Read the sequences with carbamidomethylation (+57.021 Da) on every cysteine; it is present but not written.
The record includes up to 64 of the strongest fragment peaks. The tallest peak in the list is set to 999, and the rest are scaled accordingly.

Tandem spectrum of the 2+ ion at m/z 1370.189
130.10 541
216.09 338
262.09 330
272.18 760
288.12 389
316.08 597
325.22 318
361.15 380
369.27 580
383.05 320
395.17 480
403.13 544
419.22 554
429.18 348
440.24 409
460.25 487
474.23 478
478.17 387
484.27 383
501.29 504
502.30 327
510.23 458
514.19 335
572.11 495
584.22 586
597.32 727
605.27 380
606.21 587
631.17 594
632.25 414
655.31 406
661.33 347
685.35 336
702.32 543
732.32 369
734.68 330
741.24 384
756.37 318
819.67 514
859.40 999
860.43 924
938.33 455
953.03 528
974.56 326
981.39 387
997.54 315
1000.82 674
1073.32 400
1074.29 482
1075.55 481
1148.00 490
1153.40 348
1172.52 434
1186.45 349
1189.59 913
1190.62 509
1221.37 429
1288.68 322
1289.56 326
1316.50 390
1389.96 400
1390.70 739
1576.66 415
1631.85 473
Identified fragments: {"y2 +SR": 262.09, "y8": 859.40, "y9 +D": 974.56, "y10 +T": 1075.55, "y11 +N": 1189.59, "y12 +V": 1288.68, "b3 +MIA": 316.08, "b4 +S": 403.13, "b6 +EV": 631.17, "b5-H2O": 514.19, "a3": 288.12, "y11 M+1": 1190.62, "y12 M+1": 1289.56}
Best match: MIASEVSGIEFWTVNTDAQALTLSR
Est. probability: 90%
Modifications: none | Molecular formula: C120H191N31O40S | Bond coverage: 9 of 24 | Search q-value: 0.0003 | Species: Trichodesmium erythraeum

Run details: The biological material was derived from Trichodesmium erythraeum IMS101. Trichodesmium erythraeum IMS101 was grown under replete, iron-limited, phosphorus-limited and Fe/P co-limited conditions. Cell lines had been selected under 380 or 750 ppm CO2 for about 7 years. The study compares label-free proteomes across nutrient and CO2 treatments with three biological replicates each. Proteolysis: trypsin. MS used: Orbitrap Fusion. Expect fragment mass errors of up to 0.5 m/z.